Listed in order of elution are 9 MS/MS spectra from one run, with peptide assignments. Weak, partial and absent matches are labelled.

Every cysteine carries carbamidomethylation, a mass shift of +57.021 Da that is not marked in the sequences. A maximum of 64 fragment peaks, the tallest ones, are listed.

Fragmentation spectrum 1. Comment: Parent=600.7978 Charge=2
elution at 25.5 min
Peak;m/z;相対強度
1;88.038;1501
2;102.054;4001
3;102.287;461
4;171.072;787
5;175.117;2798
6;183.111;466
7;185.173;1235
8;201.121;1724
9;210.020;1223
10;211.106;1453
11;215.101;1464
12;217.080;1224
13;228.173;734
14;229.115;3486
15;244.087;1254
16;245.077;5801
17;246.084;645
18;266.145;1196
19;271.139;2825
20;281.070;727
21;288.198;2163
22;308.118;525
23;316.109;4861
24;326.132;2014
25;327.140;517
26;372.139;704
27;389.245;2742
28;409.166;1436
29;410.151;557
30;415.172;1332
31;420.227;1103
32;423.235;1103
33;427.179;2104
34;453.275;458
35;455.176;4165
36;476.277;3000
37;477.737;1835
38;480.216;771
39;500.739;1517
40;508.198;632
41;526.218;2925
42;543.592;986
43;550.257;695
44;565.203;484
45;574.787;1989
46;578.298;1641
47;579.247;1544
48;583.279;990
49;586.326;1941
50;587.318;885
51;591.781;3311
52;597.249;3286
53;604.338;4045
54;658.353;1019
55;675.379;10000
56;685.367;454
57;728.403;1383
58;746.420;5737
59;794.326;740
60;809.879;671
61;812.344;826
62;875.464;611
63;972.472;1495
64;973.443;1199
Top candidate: EVD[Dehydrated]EAAQSTLR 85%
Mods: dehydration on D3 | Chemical formula: C49H81N15O20 | Protein's organism: Haloferax mediterranei | Precursor neutral mass: 1199.581 Da
Annotated peaks: y1 175.12 | y2 288.20 | y3 389.25 | y4 476.28 | y5 604.34 | y6 675.38 | y7 746.42 | y8 875.46 | y9 972.47 | b2 229.12 | b3 326.13 | b4 455.18 | b5 526.22 | b6 597.25 | b8 812.34 | y5-H2O 586.33 | y5-NH3 587.32 | y6-NH3 658.35 | y7-H2O 728.40 | y9-H2O^2+ 477.74 | b2-H2O 211.11 | b5-H2O 508.20 | b6-H2O 579.25 | b8-H2O 794.33 | a1 102.05 | a2 201.12 | a4 427.18 | parent-H2O^2+ 591.78 | internal AAQ 271.14

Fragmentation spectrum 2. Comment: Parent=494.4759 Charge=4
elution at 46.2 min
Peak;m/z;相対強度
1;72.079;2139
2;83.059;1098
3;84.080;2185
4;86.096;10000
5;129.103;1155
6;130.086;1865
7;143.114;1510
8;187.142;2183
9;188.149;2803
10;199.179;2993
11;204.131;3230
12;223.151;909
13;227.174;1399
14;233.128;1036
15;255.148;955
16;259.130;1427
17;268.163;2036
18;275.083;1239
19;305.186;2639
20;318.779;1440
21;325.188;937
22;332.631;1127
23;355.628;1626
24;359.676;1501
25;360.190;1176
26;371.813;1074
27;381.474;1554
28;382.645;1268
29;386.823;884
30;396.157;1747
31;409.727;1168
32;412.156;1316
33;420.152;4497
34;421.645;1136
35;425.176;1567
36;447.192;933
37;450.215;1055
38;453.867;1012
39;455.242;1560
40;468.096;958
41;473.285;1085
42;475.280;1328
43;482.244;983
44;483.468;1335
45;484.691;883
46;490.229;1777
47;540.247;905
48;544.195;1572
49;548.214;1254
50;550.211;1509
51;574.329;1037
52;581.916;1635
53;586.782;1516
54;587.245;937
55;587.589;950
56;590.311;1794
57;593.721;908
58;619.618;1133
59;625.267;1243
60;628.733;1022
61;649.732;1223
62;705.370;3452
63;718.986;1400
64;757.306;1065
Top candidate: TLIHGEDDEHSLDGITGK, carrying a calcium ion in place of two protons (+37.947 Da) at an undetermined site 40%
Precursor neutral mass: 1973.874 Da
Annotated peaks: y2 204.13 | y3 305.19 | y5 475.28 | y6 590.31 | y16^3+ 587.59 | y17^3+ 625.27 | y1-H2O 129.10 | y1-NH3 130.09 | y9-H2O^2+ 455.24 | a2 187.14 | imm(K-NH3) 84.08 | imm(L/I) 86.10

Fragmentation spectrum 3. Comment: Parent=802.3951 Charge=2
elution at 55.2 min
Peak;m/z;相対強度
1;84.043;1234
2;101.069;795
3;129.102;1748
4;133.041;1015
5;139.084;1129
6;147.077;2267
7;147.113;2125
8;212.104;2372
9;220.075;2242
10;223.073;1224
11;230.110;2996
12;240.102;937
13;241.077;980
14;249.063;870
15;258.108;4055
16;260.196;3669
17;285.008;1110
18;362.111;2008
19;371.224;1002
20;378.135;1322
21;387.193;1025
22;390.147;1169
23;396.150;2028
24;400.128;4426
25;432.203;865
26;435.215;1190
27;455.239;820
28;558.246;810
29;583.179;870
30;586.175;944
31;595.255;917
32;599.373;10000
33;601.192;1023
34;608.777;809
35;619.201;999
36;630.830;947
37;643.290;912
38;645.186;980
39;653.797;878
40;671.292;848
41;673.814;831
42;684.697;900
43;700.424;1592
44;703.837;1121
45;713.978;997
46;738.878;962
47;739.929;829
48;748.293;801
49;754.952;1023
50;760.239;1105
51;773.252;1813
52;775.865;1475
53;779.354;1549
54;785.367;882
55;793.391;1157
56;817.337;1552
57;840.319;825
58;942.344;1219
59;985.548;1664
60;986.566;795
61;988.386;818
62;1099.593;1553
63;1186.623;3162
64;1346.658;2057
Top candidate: EQCSNN[Deamidated]GITPLELK 85%
Mods: deamidation on N6 | Chemical formula: C66H110N18O26S | Protein's organism: Haloferax mediterranei | Precursor neutral mass: 1602.776 Da
Annotated peaks: y1 147.11 | y2 260.20 | y5 599.37 | y6 700.42 | y9 985.55 | y10 1099.59 | y11 1186.62 | y12 1346.66 | b2 258.11 | y1-H2O 129.10 | y3-H2O 371.22 | b2-H2O 240.10 | b2-NH3 241.08 | b3-H2O 400.13 | b5-H2O 601.19 | b7-H2O 773.25 | a2 230.11 | a3 390.15 | parent-H2O^2+ 793.39 | internal CSN 362.11 | imm(E-H2O) 84.04 | imm(C(cam)) 133.04

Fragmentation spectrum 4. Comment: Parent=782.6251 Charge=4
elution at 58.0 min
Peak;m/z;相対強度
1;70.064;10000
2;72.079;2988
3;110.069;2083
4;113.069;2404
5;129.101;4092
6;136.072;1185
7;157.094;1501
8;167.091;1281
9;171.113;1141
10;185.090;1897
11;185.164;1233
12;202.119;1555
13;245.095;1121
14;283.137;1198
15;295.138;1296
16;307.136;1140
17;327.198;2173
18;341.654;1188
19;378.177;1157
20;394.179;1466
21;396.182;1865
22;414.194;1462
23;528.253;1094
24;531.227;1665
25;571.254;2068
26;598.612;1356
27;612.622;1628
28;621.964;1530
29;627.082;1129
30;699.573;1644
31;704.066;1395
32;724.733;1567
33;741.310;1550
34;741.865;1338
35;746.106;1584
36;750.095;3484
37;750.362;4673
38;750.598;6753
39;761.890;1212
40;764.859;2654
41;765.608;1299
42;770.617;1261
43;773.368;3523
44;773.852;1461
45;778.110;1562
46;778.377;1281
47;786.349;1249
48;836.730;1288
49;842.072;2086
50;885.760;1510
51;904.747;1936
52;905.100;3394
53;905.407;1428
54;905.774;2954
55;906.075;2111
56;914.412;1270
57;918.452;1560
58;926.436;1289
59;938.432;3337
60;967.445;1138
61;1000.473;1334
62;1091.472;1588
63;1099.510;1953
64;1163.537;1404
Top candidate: AGPSTGMPTKPEQSDLEHVLYTSQGDSHR with an M+2 precursor 90%
Mods: none | Chemical formula: C131H205N39O48S | Protein's organism: Haloferax mediterranei | Precursor neutral mass: 3126.471 Da (M+2 peak)
Annotated peaks: y5 571.25 | y7 786.35 | y10 1163.54 | y13^2+ 764.86 | y19^2+ 1099.51 | y22^3+ 842.07 | y23^3+ 885.76 | y24^3+ 904.75 | y25^3+ 938.43 | y26^3+ 967.45 | b5 414.19 | b18^3+ 621.96 | y6-NH3^2+ 341.65 | b4-H2O 295.14 | b5-H2O 396.18 | imm(P) 70.06 | imm(V) 72.08 | imm(H) 110.07

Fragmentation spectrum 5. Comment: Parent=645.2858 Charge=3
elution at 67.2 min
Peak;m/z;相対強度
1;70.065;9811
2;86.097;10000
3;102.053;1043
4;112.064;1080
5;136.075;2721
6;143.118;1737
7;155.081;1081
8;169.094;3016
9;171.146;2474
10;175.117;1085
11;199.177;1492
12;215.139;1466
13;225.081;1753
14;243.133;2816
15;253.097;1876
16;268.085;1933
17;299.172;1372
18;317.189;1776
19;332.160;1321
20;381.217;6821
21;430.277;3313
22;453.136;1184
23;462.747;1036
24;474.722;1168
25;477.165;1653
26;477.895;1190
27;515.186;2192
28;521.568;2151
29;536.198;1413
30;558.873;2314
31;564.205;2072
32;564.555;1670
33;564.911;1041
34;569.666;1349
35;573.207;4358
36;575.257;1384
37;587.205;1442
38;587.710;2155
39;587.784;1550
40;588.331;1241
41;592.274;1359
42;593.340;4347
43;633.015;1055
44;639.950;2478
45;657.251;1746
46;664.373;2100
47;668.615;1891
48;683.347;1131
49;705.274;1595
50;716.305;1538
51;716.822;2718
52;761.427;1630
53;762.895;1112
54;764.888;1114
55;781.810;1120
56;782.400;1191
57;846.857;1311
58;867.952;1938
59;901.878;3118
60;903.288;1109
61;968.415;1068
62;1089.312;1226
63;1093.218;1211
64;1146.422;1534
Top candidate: LEEMPGEEGYPAYLAAR and a potassium ion in place of a proton (+37.956 Da), position not fixed by the fragments 90%
Protein's organism: Haloferax mediterranei | Precursor neutral mass: 1932.836 Da
Annotated peaks: y1 175.12 | y3 317.19 | y4 430.28 | y5 593.34 | y6 664.37 | y7 761.43 | y7^2+ 381.22 | y8^2+ 462.75 | y13^2+ 716.31 | b2 243.13 | y16-H2O^2+ 901.88 | a2 215.14 | internal PG 155.08 | internal PA 169.09 | internal YPA 332.16 | imm(P) 70.07 | imm(L/I) 86.10 | imm(E) 102.05 | imm(Y) 136.08

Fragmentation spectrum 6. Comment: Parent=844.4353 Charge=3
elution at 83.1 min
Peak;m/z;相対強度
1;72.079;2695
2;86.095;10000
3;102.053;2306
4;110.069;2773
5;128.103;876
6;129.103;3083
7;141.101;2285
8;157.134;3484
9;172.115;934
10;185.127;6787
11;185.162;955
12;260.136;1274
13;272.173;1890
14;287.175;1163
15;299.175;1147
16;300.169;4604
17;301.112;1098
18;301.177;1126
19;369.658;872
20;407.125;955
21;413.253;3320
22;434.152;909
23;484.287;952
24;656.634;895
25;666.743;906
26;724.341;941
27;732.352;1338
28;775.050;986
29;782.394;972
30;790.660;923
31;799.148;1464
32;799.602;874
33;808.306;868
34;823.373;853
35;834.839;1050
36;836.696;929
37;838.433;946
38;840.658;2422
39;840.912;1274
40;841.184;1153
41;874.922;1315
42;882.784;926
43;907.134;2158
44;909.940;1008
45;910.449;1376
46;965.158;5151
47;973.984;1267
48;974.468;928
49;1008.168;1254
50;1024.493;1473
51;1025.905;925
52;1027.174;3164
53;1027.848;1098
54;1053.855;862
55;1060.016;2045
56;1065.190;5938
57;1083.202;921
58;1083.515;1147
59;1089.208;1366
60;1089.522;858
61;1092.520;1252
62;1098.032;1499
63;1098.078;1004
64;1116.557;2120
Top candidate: LWLATQADNDEIDSLSDLKGK[Carbamyl]R 15% / LWLATQADNDEIDSLSDLK[Carbamyl]GKR 10%
Precursor neutral mass: 2530.284 Da
Annotated peaks under the best match: y16^2+ 909.94 | y18^2+ 1024.49 | y19^2+ 1060.02 | y20^2+ 1116.56 | b2 300.17 | b3 413.25 | b4 484.29 | a2 272.17 | internal ADN 301.11 | imm(L/I) 86.10 | imm(E) 102.05 | y16^2+ iso1 910.45

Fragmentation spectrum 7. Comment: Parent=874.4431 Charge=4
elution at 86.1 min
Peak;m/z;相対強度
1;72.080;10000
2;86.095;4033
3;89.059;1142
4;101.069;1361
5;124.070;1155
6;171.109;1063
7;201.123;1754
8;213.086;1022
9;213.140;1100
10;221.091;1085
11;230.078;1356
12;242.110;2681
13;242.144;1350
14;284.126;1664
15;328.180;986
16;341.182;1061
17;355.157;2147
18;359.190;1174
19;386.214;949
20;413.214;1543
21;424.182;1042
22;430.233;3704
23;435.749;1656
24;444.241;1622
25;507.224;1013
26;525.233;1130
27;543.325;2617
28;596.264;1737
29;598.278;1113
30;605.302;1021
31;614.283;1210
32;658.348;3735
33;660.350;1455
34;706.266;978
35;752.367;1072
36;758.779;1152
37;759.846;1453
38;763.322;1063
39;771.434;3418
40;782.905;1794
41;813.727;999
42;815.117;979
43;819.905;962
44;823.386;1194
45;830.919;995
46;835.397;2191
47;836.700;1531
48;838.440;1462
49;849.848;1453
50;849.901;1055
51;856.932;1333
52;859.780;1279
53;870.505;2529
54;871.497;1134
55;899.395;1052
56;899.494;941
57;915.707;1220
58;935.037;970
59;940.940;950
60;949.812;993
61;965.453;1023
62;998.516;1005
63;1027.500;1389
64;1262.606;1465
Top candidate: GITSAAAN[Deamidated]ALDRDDGTGTLQPGSPADAVVLDIPSAR with an M+1 precursor 45% / GITSAAANALDRDDGTGTLQ[Deamidated]PGSPADAVVLDIPSAR with an M+1 precursor 10%
Precursor neutral mass: 3493.743 Da (M+1 peak)
Annotated peaks under the best match: y5 543.33 | y6 658.35 | y7 771.43 | y7^2+ 386.21 | y8 870.51 | y8^2+ 435.75 | y16^2+ 782.91 | y30^3+ 998.52 | b2 171.11 | b4 359.19 | b5 430.23 | b20^2+ 965.45 | y4-NH3 413.21 | y17-NH3^2+ 838.44 | b4-H2O 341.18 | internal PGS 242.11 | internal PADA 355.16 | imm(V) 72.08 | imm(L/I) 86.10

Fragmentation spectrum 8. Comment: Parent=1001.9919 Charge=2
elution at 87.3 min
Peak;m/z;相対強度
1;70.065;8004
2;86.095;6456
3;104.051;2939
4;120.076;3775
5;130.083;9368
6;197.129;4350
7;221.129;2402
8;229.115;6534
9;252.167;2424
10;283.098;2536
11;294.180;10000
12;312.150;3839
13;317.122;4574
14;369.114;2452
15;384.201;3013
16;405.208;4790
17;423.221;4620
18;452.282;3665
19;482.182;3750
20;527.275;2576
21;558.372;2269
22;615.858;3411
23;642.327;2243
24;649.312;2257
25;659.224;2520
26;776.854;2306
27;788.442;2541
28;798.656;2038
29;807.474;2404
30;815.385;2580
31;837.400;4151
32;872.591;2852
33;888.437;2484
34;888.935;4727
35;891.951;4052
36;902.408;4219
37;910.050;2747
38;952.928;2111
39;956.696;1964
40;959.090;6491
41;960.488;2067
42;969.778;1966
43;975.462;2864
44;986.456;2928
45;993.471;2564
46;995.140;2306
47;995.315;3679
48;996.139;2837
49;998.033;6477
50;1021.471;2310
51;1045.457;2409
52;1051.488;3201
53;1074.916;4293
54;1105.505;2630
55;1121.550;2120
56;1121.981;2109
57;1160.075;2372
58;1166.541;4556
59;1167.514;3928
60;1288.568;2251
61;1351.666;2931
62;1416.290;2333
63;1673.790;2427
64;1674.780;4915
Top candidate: VETPVFTSVGNVVNDEFK + a sodium ion in place of a proton (+21.982 Da) (site open) 40%
Precursor neutral mass: 2001.969 Da
Annotated peaks: y2 294.18 | y3 423.22 | y8 986.46 | y15 1673.79 | y15^2+ 837.40 | b2 229.12 | b9 960.49 | y1-NH3 130.08 | y3-H2O 405.21 | b3-H2O 312.15 | parent-NH3^2+ 993.47 | imm(P) 70.07

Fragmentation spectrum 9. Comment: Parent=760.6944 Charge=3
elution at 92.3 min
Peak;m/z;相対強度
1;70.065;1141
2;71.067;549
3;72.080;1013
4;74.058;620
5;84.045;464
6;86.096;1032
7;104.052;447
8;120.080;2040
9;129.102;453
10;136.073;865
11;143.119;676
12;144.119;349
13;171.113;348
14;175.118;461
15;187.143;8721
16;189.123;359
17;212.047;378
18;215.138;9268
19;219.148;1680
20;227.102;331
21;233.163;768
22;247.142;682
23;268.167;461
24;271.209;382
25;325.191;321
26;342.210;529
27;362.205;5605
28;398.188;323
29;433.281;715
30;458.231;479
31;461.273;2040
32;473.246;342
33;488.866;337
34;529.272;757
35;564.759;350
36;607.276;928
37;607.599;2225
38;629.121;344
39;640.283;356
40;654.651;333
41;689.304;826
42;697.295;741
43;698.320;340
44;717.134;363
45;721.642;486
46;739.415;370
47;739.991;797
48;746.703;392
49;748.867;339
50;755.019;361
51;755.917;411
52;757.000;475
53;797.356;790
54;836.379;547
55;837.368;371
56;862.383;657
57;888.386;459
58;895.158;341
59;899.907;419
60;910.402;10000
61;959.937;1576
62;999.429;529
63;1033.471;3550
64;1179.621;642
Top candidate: unidentified
Precursor neutral mass: 2279.061 Da

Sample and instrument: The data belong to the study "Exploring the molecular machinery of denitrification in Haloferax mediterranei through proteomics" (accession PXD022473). The sample material stems from Haloferax mediterranei ATCC 33500. The study characterises the membrane proteome of the haloarchaeon Haloferax mediterranei grown anaerobically with nitrate (denitrifying conditions). Membranes were solubilised with Triton X-100 into micelles, which were enriched for denitrification enzymes by two anion-exchange chromatography steps, and the crude extract and eluates were analysed by LC-MS/MS. Recorded for this sample: strain: R-4 (ATCC 33500); material: membrane fraction (detergent micelles); genotype: wild type; treatment: anaerobic with 50 mM nitrate (denitrifying); time: 6 days anaerobic incubation; medium: 20% salt water with 0.5% yeast extract; extract: Triton X-100 solubilised membrane proteins; method: reversed-phase peptide LC, positive ESI QTOF, Auto MS/MS. The peptides result from digestion with trypsin. Fragmented by CID.